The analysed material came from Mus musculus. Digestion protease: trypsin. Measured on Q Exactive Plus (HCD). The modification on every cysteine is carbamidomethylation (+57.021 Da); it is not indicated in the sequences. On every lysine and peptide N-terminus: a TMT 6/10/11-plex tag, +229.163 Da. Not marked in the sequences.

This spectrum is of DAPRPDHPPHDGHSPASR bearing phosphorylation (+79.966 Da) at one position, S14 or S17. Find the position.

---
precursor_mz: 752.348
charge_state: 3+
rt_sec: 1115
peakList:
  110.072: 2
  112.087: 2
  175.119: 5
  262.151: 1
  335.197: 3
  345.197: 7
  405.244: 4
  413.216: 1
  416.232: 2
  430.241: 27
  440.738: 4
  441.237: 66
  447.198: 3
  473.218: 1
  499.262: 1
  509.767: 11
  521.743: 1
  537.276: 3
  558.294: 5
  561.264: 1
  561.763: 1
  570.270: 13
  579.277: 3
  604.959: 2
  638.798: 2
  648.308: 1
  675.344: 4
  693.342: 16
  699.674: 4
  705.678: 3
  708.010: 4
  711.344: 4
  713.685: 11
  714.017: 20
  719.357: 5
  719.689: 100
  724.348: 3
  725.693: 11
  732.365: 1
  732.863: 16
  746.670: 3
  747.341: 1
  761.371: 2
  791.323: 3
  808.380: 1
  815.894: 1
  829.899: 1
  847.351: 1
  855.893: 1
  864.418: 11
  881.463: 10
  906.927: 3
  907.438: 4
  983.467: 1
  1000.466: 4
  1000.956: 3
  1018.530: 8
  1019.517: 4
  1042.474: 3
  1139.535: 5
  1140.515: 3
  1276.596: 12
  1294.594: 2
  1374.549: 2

On the basis of y2 at 262.151 and y4 at 430.241, the site that fits is S14, not S17. The residue carrying it is S14: DAPRPDHPPHDGHS(+79.97)PASR.

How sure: 99%
Annotation:
110.07 imm(H)
112.09 imm(R-NH3)
175.12 y1
262.15 y2
335.20 b4²⁺
345.20 b1
413.22 y4-NH3
416.23 b2
430.24 y4
441.24 b6²⁺
447.20 internal-PDHP
473.22 y9-H3PO4²⁺
499.26 y5-H3PO4
509.77 b7²⁺
521.74 y10-H3PO4²⁺
558.29 b8²⁺
570.27 y11-H3PO4²⁺
638.80 y12-H3PO4²⁺
675.34 b10²⁺
693.34 y7-H3PO4
719.69 p-H3PO4³⁺
724.35 b11-NH3²⁺
732.86 b11²⁺
746.67 p-NH3³⁺
761.37 b12²⁺
791.32 y7
808.38 y8-H3PO4
829.90 b13²⁺
864.42 b14-H3PO4²⁺
881.46 b6
906.93 y17-H3PO4²⁺
1018.53 b7
1042.47 y10-H3PO4
1139.54 y11-H3PO4
1276.60 y12-H3PO4
1374.55 y12